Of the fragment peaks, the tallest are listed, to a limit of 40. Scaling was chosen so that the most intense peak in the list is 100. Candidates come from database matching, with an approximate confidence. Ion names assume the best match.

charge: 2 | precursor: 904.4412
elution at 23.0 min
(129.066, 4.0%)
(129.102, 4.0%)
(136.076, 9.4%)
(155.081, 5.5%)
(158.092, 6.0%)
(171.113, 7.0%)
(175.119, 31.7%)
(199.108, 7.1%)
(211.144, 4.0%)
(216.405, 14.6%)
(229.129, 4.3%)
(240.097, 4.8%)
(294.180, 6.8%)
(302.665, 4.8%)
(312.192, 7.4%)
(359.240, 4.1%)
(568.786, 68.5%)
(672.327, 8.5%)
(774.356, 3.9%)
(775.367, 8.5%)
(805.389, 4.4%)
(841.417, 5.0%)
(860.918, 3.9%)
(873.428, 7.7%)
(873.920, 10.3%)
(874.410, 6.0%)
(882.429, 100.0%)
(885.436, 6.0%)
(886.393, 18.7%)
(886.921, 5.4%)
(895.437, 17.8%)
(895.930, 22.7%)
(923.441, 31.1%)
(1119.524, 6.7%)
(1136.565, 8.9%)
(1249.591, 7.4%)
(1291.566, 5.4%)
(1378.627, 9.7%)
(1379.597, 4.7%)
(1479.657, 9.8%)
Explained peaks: 175.12 y1 | 923.44 y7 | 1136.57 y9 | 568.79 y9++ | 805.39 y14++ | 199.11 b2 | 312.19 b3 | 672.33 b7 | 885.44 b9 | 158.09 y1-NH3 | 1378.63 y12-NH3 | 1479.66 y13-NH3 | 294.18 b3-H2O | 171.11 a2 | 895.44 precursor-H2O++ | 895.93 precursor-NH3++ | 211.14 internal PL | 136.08 immonium Y
What it could be:
1) TPLTSGDGRPTLYNC[+57.0215]R (prob. 90%)
Mods: carbamidomethylation on C15
Chemical formula: C75H122N24O26S
Calculated monoisotopic mass: 1806.8683 Da
Protein's organism: Echinococcus multilocularis

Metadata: Material from Echinococcus multilocularis was analysed. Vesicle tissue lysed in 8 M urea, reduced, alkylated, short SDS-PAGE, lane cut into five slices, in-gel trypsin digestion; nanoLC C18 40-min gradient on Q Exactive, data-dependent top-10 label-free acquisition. Sample conditions: material: metacestode vesicle tissue; method: nanoLC C18, Q Exactive, data-dependent label-free. The enzyme used for digestion was trypsin. Precursor fragmentation: HCD.